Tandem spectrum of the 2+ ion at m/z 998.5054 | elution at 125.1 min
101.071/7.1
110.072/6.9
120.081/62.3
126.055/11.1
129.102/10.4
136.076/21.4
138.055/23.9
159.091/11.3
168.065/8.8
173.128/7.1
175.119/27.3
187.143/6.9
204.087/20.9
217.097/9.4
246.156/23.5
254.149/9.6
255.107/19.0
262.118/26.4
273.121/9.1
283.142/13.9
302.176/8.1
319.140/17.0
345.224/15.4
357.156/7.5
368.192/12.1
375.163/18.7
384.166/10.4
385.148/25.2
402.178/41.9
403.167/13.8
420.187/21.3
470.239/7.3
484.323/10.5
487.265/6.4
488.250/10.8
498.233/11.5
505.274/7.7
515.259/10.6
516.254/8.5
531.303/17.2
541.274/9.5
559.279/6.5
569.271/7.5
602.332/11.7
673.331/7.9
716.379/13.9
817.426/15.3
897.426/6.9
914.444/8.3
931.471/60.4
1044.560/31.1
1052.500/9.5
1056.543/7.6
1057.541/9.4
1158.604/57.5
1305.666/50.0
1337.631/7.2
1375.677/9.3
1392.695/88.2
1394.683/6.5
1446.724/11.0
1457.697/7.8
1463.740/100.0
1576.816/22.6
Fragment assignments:
- imm(F), 120.081
- imm(W), 159.091
- y(1), 175.119
- y(2), 246.156
- internal NGT-H2O, 255.107
- b(2), 262.118
- internal NGT, 273.121
- b(3), 319.140
- y(3), 345.224
- b(4)-H2O, 402.178
- b(4)-NH3, 403.167
- b(4), 420.187
- b(5)-H2O, 515.259
- y(4), 531.303
- y(5), 602.332
- b(7)-H2O, 673.331
- y(6), 716.379
- y(7), 817.426
- y(8)-NH3, 914.444
- y(8), 931.471
- y(9), 1044.560
- y(10), 1158.604
- y(11), 1305.666
- y(12)-NH3, 1375.677
- y(12), 1392.695
- b(13), 1394.683
- y(13)-NH3, 1446.724
- y(13), 1463.740
- y(14), 1576.816
Peptide matches:
- FNGTIASFNINTNAWVAR	0.99
Modified residues: none; Formula: C90H134N26O26; Explained intensity: 68%; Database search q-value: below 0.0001; Protein match: Lysophospholipid acyltransferase 5 (Lpcat3, Q91V01); Residues: 330-347

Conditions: Biological source: Mus musculus. Recorded for this sample: genotype: wild type; material: spleen; extract: integral membrane fraction (carbonate-extracted); time: adult. Proteolysis was carried out with trypsin.